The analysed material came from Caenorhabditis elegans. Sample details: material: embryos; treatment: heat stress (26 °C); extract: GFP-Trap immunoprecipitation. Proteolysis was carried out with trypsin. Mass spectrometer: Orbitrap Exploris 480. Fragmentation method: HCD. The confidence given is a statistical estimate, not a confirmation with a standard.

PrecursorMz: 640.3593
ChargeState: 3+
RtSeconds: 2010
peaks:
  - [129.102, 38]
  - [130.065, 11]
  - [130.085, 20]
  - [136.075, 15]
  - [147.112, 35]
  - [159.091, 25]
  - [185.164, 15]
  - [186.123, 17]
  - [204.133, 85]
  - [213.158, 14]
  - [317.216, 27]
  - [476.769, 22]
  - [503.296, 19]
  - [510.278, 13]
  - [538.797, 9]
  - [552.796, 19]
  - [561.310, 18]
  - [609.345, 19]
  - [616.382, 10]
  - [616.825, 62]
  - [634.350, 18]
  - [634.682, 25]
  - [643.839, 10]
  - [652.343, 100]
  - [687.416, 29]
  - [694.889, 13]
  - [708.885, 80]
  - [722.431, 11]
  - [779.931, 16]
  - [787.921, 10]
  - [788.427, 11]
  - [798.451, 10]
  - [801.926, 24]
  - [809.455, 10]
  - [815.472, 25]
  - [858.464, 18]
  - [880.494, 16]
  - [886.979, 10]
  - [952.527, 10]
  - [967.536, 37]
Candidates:
- RPQQVLSASHQAIWLGK [0.99]
Chemical formula: C86H139N27O23
Calculated monoisotopic mass: 1918.0537 Da
Mass error: +1.2 ppm
Intensity explained: 88%
From protein: FH2 domain-containing protein (CELE_Y55F3AM.13, Q9N362)
Fragment assignments: y_1 147.11; y_2 204.13; y_3 317.22; y_4 503.30; y_5 616.38; y_6 687.42; y_7 815.47; y_8 952.53; y_8^2+ 476.77; b_4 510.28; b_5 609.35; b_6 722.43; b_7 809.46; b_8 880.49; b_9 967.54; b_10^2+ 552.80; b_11^2+ 616.83; b_12^2+ 652.34; b_13^2+ 708.89; b_14^2+ 801.93; b_15^2+ 858.46; b_16^2+ 886.98; y_1-18 129.10; y_1-17 130.09; y_2-18 186.12; y_7-17 798.45; precursor-18^3+ 634.35; precursor-17^3+ 634.68; internal-VL-28 185.16; internal-VL 213.16; imm W 159.09